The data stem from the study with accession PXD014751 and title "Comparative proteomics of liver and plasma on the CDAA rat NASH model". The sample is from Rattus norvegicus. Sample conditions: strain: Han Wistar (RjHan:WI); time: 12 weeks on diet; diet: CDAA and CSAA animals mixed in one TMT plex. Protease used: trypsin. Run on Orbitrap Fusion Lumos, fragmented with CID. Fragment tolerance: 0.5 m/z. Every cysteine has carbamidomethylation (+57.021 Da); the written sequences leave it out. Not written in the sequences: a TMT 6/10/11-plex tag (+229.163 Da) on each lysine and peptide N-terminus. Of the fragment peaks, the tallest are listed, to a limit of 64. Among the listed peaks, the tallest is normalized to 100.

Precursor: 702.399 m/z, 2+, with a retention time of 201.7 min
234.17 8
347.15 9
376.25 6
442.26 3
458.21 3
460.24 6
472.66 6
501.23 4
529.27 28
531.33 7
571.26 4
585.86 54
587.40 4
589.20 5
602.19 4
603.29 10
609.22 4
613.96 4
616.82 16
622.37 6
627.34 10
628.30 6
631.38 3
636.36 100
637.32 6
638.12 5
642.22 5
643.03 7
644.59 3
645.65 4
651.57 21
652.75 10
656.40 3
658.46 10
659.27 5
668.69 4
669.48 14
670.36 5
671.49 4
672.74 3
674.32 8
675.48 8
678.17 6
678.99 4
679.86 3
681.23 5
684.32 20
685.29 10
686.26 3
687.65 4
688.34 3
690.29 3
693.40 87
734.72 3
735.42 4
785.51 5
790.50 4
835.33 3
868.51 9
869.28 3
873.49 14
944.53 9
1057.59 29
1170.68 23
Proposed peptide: TAVDSGIALLTN
Match probability: 0.99
Alternative assignments: none close
PTMs: only the fixed ones | Calculated mass: 1402.7870 Da | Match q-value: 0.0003 | Source protein: Carbamoyl-phosphate synthase [ammonia], mitochondrial (Cps1, P07756) | Position in protein: 1455-1466 | Species: Rattus norvegicus | Neutral mass: 1402.783 Da | Termini: one end was not made by the enzyme | Residues whose order the peaks leave open: T1-V3, D4-I7, T11-N12
Peak identities: y2 at 234.17, y3 at 347.15, y4-18 at 442.26, y4 at 460.24, b3 at 501.23, y5 at 531.33, y6-17 at 627.34, y7-17 at 684.32, p-18^2 at 693.40, b7 at 873.49, b8 at 944.53, b9 at 1057.59, b10 at 1170.68